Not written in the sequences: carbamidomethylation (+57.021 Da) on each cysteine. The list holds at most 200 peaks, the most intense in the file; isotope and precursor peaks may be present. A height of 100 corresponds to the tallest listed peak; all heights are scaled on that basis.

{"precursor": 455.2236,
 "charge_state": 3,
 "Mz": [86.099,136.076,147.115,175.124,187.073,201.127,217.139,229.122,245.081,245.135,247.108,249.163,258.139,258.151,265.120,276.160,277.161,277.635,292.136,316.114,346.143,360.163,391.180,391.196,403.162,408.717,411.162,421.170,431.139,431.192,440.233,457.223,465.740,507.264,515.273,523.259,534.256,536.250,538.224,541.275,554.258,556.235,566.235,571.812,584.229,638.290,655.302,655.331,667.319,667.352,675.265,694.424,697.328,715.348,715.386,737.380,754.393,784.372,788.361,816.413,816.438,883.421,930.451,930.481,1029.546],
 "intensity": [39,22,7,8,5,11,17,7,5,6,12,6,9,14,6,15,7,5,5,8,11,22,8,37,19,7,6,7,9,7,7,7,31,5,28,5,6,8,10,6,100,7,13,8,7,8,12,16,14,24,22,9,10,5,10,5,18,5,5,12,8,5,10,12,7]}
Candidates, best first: {"EYAGYLLYSER": "99%"}
Monoisotopic mass: 1362.6456 Da
Protein: Prolow-density lipoprotein receptor-related protein 1 (LRP1, Q07954)
Species: Homo sapiens
Order taken from the database: E1-G4, S9-R11
Peak labels: 391.196 y3, 554.258 y4, 277.635 y4 2+, 667.352 y5, 421.170 b4, 584.229 b5, 697.328 b6, 536.250 y4-H2O, 346.143 b3-H2O, 403.162 b4-H2O, 566.235 b5-H2O, 265.120 a2, 86.099 imm. L/I, 136.076 imm. Y

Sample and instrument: The sample was taken from Homo sapiens. Proteins were proteolysed with trypsin. The mass spectrometer used for acquisition was TripleTOF 5600.